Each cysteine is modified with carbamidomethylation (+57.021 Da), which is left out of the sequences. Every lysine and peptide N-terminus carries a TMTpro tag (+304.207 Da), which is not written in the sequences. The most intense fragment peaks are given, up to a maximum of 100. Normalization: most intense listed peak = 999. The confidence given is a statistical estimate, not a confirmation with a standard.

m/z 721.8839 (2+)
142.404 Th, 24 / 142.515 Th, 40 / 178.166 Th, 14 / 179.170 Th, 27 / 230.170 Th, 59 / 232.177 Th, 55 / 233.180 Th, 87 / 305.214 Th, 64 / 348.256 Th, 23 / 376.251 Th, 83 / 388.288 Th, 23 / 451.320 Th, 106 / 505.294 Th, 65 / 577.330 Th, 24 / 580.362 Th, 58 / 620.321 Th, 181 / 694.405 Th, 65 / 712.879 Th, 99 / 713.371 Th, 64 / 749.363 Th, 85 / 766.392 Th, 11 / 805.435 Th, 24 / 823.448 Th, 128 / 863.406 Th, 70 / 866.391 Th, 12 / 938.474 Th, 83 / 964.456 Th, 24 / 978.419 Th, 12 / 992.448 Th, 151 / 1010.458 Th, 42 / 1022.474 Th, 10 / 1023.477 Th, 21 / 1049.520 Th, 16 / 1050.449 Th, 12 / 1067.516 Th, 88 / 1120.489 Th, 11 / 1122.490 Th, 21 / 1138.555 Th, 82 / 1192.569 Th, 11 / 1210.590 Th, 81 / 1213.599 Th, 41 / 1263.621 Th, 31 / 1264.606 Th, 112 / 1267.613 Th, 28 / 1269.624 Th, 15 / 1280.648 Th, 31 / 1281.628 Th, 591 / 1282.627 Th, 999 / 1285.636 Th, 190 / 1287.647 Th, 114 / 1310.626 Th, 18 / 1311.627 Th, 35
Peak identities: 451.320 [y1] | 580.362 [y2] | 694.405 [y3] | 823.448 [y4] | 938.474 [y5] | 1067.516 [y6] | 376.251 [b1] | 505.294 [b2] | 620.321 [b3] | 749.363 [b4] | 863.406 [b5] | 992.448 [b6] | 805.435 [y4-H2O] | 348.256 [a1] | 964.456 [a6] | 712.879 [parent-H2O(2+)] | 713.371 [parent-NH3(2+)] | 305.214 [cleaved tag]
Proposed sequence: AEDENEK (firm)
Modifications: only the fixed ones | Chemical formula: C48[13C]14H101N11[15N]4O23 | Theoretical neutral mass: 1441.7546 Da | Precursor error: -0.9 ppm | Intensity explained: 33% | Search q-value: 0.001 | Source protein: Proteasome adapter and scaffold protein ECM29 (Ecpas, Q6PDI5) | Protein positions: 1672-1678 | Organism: Mus musculus | Order not fixed by the main ion series: none

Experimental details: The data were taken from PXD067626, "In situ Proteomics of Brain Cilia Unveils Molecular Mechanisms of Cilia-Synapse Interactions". Material from Mus musculus was analysed. Recorded for this sample: extract: streptavidin-enriched biotinylated proteins; fraction: fraction 1. Enzyme: trypsin. Ion dissociation was performed by HCD.